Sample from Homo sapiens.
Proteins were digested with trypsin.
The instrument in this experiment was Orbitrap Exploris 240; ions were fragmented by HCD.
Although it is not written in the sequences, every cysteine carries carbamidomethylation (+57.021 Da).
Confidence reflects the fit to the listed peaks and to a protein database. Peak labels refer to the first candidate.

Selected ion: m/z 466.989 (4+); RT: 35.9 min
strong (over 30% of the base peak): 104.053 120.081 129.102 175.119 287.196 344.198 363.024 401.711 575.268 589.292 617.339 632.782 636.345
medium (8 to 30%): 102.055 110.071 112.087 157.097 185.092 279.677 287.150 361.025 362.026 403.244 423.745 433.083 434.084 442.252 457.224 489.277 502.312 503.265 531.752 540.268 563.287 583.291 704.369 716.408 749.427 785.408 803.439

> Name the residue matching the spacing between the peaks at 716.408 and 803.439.
The spacing comes out at 87.031. That corresponds to serine (S), residue mass 87.032.

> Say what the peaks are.
175.119 -> y1, 279.677 -> y4(2+), 344.198 -> y5(2+), 401.711 -> y6(2+), 531.752 -> y8(2+), 575.268 -> y9(2+), 632.782 -> y10(2+), 540.268 -> y13(3+), 589.292 -> y14(3+), 403.244 -> b3, 502.312 -> b4, 716.408 -> b6, 803.439 -> b7, 442.252 -> y3-17, 457.224 -> y7-18(2+), 102.055 -> immonium E, 104.053 -> immonium M, 112.087 -> immonium R-17, 120.081 -> immonium F

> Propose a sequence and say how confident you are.
VFRVVDSMEDEVQRR (prob. 99%)

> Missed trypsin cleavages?
2 in total, after R3 and R14.

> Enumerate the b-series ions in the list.
b3, b4, b6 and b7.

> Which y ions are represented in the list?
y1, y4, y5, y6, y8, y9, y10, y13 and y14.